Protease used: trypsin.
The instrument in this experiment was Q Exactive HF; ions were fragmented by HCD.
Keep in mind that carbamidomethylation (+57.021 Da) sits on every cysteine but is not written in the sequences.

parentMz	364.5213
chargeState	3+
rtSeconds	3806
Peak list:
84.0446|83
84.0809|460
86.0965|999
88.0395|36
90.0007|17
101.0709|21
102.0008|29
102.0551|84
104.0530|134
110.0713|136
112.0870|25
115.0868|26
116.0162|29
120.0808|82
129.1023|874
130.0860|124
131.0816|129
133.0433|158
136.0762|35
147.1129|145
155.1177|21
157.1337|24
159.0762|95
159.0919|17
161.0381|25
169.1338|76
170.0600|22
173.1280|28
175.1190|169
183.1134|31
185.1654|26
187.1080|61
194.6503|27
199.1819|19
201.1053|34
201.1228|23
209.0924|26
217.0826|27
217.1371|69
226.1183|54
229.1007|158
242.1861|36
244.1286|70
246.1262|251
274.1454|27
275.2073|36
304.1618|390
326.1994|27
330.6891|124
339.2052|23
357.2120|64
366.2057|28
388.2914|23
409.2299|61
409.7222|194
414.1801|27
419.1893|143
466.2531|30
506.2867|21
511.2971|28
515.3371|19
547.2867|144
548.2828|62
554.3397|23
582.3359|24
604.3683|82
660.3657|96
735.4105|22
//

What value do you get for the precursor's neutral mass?
It comes to 1090.542 Da, via (m/z − 1.00728) × 3.

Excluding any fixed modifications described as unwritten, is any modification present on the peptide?
No, there is none to report.

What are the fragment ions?
  175.1190 y1 +R
  304.1618 y2 +E
  419.1893 y3 +D
  547.2867 y4 +K
  274.1454 y4++
  660.3657 y5 +L
  330.6891 y5++
  366.2057 y6++ +A
  409.7222 y7++ +S
  414.1801 b4-H2O
  133.0433 a1
  246.1262 a2
  131.0816 int. SA-CO
  159.0762 int. SA
  173.1280 int. LS-CO
  183.1134 int. LS-H2O
  201.1228 int. LS
  242.1861 int. LK
  244.1286 int. KD
  357.2120 int. LKD
  84.0446 imm. E-H2O
  84.0809 imm. K-NH3
  86.0965 imm. L/I
  88.0395 imm. D
  102.0551 imm. E
  112.0870 imm. R-NH3

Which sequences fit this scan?
CLSALKDER 0.99